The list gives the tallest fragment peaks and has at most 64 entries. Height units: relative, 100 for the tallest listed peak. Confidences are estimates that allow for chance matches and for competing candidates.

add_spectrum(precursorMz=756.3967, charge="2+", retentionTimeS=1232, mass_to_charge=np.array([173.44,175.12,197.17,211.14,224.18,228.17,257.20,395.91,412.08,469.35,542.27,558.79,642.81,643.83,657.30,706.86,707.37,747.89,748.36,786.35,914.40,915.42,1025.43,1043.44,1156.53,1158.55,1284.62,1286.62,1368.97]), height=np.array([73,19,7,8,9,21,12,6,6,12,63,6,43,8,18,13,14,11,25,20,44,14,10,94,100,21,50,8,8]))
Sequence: VKKIEQEDGYFR - confident, 99%
Mods: none | Error: +0.6 ppm | Matched intensity: 72% | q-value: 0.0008 | Source protein: Lon protease (lon, Q180E4) | Residues: 101-112 | Species: Clostridioides difficile | Precursor neutral mass: 1510.779 Da
Peaks accounted for: y1 (175.12) | b2-NH3 (211.14) | b2 (228.17) | int KK (257.20) | b4 (469.35) | y4 (542.27) | y10(2+) (642.81) | y5 (657.30) | y11(2+) (706.86) | precursor-NH3(2+) (747.89) | y6 (786.35) | y7 (914.40) | y8-H2O (1025.43) | y8 (1043.44) | y9 (1156.53) | y10 (1284.62)

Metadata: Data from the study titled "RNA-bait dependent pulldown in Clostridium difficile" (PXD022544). The analysed material came from Clostridioides difficile 630. Enzymatic digestion was performed using trypsin. Spectra were acquired by HCD fragmentation; the instrument was Orbitrap Fusion.